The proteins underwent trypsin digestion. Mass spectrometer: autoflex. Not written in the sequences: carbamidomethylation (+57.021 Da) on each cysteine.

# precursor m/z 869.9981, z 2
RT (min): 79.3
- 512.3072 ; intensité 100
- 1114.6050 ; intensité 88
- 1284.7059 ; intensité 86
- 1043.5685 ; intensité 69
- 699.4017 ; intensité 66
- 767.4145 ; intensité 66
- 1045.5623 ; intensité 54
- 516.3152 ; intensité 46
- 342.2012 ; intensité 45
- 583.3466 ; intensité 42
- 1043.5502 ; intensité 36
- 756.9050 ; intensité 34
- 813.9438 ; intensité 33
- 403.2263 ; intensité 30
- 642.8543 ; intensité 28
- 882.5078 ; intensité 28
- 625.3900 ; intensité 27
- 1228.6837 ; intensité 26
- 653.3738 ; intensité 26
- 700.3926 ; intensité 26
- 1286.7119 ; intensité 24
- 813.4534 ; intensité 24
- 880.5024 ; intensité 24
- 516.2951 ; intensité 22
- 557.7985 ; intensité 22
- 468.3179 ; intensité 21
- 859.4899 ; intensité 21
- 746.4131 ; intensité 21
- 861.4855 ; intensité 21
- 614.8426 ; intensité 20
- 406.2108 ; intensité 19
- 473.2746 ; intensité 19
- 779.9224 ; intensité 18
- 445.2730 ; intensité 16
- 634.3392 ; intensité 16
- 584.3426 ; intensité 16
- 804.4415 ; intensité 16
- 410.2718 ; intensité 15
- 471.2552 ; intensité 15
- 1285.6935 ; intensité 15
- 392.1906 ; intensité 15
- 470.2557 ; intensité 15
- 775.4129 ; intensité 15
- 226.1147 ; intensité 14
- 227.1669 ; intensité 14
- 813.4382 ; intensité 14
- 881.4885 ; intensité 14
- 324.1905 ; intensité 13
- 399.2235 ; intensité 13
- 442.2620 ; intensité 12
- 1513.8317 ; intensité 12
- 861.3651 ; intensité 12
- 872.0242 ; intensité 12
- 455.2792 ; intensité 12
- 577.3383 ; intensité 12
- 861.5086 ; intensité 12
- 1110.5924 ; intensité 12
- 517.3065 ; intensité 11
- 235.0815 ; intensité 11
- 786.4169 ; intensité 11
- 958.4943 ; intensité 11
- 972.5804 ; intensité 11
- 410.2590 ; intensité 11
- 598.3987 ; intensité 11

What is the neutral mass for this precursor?
1737.982 Da = 2 × (m/z − 1.00728).

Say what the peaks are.
y3 +VER 403.2263 | y4 +L 516.3152 | y5 +H 653.3738 | y6 +N 767.4145 | y7 +I 880.5024 | y8 +Y 1043.5685 | y9 +A 1114.6050 | y9 2+ 557.7985 | y11 +GL 1284.7059 | y11 2+ 642.8543 | y12 2+ +I 699.4017 | y13 2+ +D 756.9050 | y14 2+ +L 813.4534 | b3 +ILD 342.2012 | b4 +I 455.2792 | b5 +G 512.3072 | b6 +L 625.3900 | b8 +AY 859.4899 | b9 +I 972.5804 | y11-NH3 2+ 634.3392 | y14-H2O 2+ 804.4415 | b3-H2O 324.1905 | prec-NH3 2+ 861.4855 | int(LDIG) 399.2235

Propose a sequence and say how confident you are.
ILDIGLAYINHLVER, very strong

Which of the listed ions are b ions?
b3, b4, b5, b6, b8 and b9.